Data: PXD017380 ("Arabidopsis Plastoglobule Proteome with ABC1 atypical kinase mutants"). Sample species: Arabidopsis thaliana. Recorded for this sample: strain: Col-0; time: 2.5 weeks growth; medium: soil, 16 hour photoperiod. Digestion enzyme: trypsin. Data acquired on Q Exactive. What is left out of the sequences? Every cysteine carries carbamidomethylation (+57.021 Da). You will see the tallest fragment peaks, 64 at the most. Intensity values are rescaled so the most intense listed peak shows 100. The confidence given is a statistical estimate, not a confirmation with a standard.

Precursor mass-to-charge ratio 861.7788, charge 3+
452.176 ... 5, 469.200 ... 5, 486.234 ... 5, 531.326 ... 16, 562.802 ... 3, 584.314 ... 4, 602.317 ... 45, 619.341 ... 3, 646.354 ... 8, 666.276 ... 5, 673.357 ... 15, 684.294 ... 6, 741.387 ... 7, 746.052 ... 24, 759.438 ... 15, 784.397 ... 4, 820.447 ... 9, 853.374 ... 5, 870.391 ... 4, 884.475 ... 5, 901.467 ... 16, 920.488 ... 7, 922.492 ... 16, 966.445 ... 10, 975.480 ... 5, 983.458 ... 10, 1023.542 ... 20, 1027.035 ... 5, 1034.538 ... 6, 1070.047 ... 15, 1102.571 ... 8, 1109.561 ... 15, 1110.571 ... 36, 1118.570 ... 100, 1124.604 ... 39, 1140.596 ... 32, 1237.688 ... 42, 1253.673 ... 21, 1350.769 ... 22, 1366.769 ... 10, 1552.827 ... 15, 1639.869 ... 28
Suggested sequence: FSLPADNAQSW(+15.99)LLTTYLDKDIR - 75% or none of these - 25%
Neutral mass: 2582.315 Da
Interpreted peaks: 531.326 -> y4; 562.802 -> y9++; 619.341 -> y10++; 646.354 -> y5; 746.052 -> y19+++; 759.438 -> y6; 820.447 -> y13++; 884.475 -> y14++; 922.492 -> y7; 1023.542 -> y8; 1034.538 -> y17++; 1070.047 -> y18++; 1109.561 -> y19-H2O++; 1118.570 -> y19++; 1124.604 -> y9; 1237.688 -> y10; 1350.769 -> y11; 1552.827 -> y12; 1639.869 -> y13